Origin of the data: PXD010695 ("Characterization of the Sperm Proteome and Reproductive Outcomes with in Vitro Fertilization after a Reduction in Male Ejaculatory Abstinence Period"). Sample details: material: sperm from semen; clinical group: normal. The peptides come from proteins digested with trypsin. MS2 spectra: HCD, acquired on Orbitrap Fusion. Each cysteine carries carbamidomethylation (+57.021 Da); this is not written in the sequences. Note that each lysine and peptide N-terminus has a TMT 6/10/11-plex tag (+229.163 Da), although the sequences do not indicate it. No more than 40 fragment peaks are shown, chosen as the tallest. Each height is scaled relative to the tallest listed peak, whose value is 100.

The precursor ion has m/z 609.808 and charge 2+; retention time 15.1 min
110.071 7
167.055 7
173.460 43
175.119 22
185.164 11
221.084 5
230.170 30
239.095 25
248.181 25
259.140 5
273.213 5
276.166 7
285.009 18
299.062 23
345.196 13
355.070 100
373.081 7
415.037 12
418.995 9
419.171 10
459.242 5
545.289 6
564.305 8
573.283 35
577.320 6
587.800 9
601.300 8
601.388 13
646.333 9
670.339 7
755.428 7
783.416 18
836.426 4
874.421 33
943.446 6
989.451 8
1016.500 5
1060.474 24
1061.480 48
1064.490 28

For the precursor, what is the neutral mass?
Evaluating 2 × (m/z − 1.00728) gives 1217.601 Da.

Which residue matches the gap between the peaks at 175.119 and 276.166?
Gap of 101.047 observed, consistent with residue mass 101.048 for threonine (T).

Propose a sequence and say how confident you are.
DGGNPLCTR
How sure: high

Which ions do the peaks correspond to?
573.283 is b4, 874.421 is y8, 230.170 is whole tag, 175.119 is y1, 783.416 is b6, 345.196 is b1, 419.171 is y3-NH3, 646.333 is y5, 601.300 is precursor-NH3^2, 670.339 is b5, 276.166 is y2, 755.428 is a6, 545.289 is a4, 943.446 is b7, 259.140 is y2-NH3, 459.242 is b3

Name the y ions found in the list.
y1, y2, y5 and y8.

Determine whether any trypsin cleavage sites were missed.
There are none.

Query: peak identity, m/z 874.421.
m/z: 874.421 | Ion: y8 | Description: the last 8 residues (GGNPLCTR), charge 1+